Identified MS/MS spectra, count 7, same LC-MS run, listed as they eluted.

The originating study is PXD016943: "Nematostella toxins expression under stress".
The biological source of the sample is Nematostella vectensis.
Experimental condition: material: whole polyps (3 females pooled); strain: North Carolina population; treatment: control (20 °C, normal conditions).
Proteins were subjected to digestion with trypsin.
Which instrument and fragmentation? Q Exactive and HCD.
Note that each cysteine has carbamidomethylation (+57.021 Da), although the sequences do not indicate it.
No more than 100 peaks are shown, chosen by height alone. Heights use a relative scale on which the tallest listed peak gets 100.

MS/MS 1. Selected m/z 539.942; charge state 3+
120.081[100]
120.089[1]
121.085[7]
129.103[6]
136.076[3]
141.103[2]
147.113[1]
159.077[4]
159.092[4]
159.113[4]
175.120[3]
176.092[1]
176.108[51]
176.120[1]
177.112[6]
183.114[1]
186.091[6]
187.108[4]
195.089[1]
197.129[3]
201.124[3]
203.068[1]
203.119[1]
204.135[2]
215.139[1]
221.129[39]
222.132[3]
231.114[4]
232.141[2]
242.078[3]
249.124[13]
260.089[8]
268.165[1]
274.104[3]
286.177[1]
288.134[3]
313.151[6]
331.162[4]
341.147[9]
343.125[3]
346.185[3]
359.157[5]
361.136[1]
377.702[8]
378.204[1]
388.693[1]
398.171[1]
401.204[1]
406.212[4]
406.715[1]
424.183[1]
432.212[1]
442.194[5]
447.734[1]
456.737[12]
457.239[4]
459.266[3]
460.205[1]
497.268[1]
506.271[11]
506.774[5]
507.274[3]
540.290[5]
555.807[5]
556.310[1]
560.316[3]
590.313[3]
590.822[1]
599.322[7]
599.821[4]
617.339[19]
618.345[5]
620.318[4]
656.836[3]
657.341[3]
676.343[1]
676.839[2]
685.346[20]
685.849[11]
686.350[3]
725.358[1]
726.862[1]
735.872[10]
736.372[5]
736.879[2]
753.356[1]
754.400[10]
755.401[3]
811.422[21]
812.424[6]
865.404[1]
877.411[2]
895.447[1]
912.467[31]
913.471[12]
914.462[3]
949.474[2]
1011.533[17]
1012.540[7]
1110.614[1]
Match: FTGDSVVTGHGTINGR
Posterior probability: 0.99
Assigned peaks:
120.081	immonium F
221.129	a2
912.467	y9
811.422	y8
685.346	y14^2
617.339	y6
1011.533	y10
249.124	b2
913.471	y9 isotope
456.737	y9^2
506.271	y10^2
685.849	y14^2 isotope
735.872	y15^2
754.400	y7
260.089	internal GDS
377.702	y7^2
599.322	y12^2
1012.540	y10 isotope
121.085	immonium F isotope
812.424	y8 isotope
555.807	y11^2
736.372	y15^2 isotope
506.774	y10^2 isotope
359.157	internal GDSV
618.345	y6 isotope
599.821	y12^2 isotope
231.114	b2-H2O
457.239	y9^2 isotope
159.077	internal TG
406.212	y8^2
159.113	internal SV-CO
187.108	internal SV
560.316	y5
222.132	a2 isotope
346.185	y3
755.401	y7 isotope
459.266	y4
197.129	internal TI-H2O
242.078	internal GDS-H2O
507.274	y10^2 2nd isotope
201.124	internal VT
175.120	y1
274.104	internal TGD
657.341	y13^2 isotope
686.350	y14^2 2nd isotope
590.313	y12-H2O^2
656.836	y13^2
288.134	b3-H2O
232.141	y2
676.839	y14-NH3^2
736.879	y15^2 2nd isotope
676.343	y14-H2O^2
215.139	internal TI
406.715	y8^2 isotope
195.089	internal GH
447.734	y9-H2O^2
378.204	y7^2 isotope
497.268	y10-H2O^2
268.165	internal SVV-H2O
286.177	internal SVV
556.310	y11^2 isotope
895.447	y9-NH3
361.136	internal TGDS
726.862	y15-H2O^2
1110.614	y11
183.114	internal VT-H2O
401.204	internal DSVV
203.068	internal DS

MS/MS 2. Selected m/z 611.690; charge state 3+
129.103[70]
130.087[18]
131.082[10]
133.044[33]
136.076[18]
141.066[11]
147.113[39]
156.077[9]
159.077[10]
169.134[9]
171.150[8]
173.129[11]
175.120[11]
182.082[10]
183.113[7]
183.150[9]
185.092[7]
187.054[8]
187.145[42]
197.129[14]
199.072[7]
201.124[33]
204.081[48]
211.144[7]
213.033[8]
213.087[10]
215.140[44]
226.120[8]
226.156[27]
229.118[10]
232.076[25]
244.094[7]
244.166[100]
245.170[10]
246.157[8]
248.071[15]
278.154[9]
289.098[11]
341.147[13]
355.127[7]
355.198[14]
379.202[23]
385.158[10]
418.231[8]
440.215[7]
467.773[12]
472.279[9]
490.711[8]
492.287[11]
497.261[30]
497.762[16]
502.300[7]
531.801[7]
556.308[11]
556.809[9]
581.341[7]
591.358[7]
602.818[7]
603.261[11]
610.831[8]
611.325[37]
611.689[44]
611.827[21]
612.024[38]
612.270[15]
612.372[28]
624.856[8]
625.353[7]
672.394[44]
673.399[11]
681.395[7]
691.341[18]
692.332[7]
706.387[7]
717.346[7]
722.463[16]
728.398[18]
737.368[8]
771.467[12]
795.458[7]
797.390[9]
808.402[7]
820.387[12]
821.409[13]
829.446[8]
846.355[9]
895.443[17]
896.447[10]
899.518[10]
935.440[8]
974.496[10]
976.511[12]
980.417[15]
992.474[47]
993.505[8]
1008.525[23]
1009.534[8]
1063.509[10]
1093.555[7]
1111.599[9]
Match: TGPKKPLPDQVSIVEPK
Posterior probability: 0.99
Assigned peaks:
244.166	y2
129.103	y1-H2O
611.689	prec^3
672.394	y6
147.113	y1
612.024	prec^3 isotope
226.156	y2-H2O
130.087	y1-NH3
722.463	b7
355.198	y3-H2O
341.147	internal PDQ
771.467	y7
467.773	b9^2
141.066	b2-H2O
673.399	y6 isotope
556.308	y10^2
245.170	y2 isotope
131.082	a2
159.077	b2
899.518	y8
472.279	y4
556.809	y10^2 isotope
1111.599	y10
624.856	b12^2
625.353	b12^2 isotope
591.358	b6-H2O
681.395	b13^2
531.801	b10^2
581.341	b11^2
795.458	b15^2
440.215	internal PDQV

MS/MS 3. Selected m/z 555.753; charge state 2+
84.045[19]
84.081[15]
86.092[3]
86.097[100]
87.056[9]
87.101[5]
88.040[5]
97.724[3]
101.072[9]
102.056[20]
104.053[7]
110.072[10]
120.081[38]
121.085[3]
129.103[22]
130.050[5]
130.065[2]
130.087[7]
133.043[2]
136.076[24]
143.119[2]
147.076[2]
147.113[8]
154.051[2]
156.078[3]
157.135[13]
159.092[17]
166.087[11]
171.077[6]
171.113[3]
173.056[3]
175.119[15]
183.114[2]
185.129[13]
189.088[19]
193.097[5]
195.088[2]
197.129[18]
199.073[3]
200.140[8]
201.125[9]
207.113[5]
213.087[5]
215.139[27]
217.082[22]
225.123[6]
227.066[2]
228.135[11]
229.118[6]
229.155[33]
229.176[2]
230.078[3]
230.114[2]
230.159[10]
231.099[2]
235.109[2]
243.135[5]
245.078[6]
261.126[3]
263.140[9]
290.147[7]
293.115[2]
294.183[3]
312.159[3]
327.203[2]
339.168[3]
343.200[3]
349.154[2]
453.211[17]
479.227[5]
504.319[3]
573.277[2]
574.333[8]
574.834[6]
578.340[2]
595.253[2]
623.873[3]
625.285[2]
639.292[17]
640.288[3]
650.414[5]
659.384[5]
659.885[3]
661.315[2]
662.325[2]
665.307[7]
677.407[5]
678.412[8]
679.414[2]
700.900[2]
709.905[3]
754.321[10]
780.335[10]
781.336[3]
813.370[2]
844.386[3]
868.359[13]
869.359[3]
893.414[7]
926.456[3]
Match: ELNDWYDR
Posterior probability: 0.99
Assigned peaks:
86.097	immonium L/I
215.139	a2
136.076	immonium Y
102.056	a1
84.045	immonium E-H2O
453.211	y3
159.092	immonium W
639.292	y4
175.119	y1
868.359	y6
754.321	y5
87.056	immonium N
290.147	y2
225.123	b2-H2O
243.135	b2
87.101	immonium L/I isotope
88.040	immonium D
869.359	y6 isotope
339.168	b3-H2O

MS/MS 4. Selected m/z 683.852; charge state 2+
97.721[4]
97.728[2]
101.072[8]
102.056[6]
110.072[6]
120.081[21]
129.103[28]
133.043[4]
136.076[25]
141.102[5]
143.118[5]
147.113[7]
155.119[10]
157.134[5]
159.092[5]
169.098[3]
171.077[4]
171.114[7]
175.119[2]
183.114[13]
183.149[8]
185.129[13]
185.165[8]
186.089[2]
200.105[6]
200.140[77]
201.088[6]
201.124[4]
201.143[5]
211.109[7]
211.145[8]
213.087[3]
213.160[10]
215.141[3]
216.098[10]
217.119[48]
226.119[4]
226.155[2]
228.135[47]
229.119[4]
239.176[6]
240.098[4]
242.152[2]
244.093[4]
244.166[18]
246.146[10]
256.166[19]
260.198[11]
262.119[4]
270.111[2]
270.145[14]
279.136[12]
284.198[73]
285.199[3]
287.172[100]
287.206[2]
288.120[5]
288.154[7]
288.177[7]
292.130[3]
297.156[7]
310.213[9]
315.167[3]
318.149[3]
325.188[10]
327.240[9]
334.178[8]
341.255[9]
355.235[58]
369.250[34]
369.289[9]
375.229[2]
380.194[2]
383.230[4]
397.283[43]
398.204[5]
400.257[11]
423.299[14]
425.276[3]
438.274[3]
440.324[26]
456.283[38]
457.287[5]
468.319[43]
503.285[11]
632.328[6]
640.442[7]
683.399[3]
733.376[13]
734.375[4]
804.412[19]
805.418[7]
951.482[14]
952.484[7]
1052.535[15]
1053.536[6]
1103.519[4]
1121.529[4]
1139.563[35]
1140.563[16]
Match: NLSTFATEGADLK
Posterior probability: 0.99
Assigned peaks:
287.172	a3
200.140	a2
228.135	b2
1139.563	y11
129.103	y1-H2O
120.081	immonium F
804.412	y8
1140.563	y11 isotope
1052.535	y10
951.482	y9
733.376	y7
260.198	y2
503.285	y5
952.484	y9 isotope
805.418	y8 isotope
297.156	b3-H2O
211.109	b2-NH3
147.113	y1
632.328	y6
102.056	immonium E
1053.536	y10 isotope
288.120	internal TEG
398.204	b4-H2O
201.143	a2 isotope
734.375	y7 isotope
244.093	internal GAD
315.167	b3
375.229	y3
270.111	internal TEG-H2O

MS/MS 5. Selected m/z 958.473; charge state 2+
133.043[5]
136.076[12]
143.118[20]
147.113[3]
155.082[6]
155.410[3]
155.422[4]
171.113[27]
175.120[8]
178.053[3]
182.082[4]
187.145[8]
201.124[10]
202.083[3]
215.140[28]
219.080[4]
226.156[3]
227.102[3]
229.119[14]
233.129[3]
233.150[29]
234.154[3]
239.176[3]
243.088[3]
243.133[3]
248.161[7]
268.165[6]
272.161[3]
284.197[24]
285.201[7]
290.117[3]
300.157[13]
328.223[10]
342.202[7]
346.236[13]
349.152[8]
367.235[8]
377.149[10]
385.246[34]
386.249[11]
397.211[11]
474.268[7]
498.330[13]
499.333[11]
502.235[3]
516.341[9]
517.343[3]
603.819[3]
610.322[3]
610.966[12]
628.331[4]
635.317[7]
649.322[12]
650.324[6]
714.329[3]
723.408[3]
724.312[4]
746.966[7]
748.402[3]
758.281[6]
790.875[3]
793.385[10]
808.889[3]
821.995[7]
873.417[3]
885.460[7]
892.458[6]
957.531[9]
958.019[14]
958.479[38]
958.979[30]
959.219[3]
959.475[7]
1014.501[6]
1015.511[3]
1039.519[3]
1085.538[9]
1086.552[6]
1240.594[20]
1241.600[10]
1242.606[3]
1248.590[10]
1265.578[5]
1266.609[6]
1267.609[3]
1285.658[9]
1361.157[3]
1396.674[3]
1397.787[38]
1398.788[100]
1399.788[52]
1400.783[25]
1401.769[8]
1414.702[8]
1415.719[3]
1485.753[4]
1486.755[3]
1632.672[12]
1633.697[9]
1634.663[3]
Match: AVEMAESLAEHINCLTK
Posterior probability: 0.99
Assigned peaks:
171.113	b2
143.118	a2
300.157	b3
1285.658	y11
1085.538	y9
1414.702	y12
248.161	y2
885.460	y7
635.317	y5
1014.501	y8
133.043	immonium C(cam)
1485.753	y13
502.235	b5
748.402	y6
147.113	y1
873.417	y15^2
808.889	y14^2
1015.511	y8 isotope
1486.755	y13 isotope
1396.674	y12-H2O
272.161	a3

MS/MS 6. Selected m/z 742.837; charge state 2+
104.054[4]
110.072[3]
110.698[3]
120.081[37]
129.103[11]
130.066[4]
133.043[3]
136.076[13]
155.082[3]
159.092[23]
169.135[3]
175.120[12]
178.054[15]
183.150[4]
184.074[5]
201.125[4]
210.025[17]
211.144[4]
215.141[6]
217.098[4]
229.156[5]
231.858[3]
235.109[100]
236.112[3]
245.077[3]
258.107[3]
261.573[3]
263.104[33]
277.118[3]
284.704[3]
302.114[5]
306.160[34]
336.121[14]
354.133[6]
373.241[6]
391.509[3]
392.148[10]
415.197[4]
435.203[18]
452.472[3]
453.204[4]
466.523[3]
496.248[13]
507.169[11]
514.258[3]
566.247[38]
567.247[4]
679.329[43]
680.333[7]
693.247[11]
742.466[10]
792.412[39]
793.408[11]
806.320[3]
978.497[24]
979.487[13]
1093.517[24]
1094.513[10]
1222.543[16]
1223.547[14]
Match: DFEDWLLMEMR
Posterior probability: 0.99
Assigned peaks:
235.109	a2
679.329	y5
792.412	y6
566.247	y4
120.081	immonium F
306.160	y2
263.104	b2
1093.517	y8
978.497	y7
159.092	immonium W
435.203	y3
1222.543	y9
1223.547	y9 isotope
175.120	y1
693.247	b5
507.169	b4
1094.513	y8 isotope
392.148	b3
680.333	y5 isotope
302.114	internal DW
104.054	immonium M
567.247	y4 isotope
415.197	internal DWL
245.077	internal ED
277.118	internal FE
236.112	a2 isotope

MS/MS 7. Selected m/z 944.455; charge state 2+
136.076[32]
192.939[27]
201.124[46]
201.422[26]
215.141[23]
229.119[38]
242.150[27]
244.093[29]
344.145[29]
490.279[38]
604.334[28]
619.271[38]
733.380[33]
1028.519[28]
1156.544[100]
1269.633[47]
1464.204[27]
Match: DIDQFIEFFENPAFR
Posterior probability: 0.90
Assigned peaks:
1156.544	y9
1269.633	y10
201.124	a2
619.271	b5
490.279	y4
229.119	b2
344.145	b3
244.093	internal DQ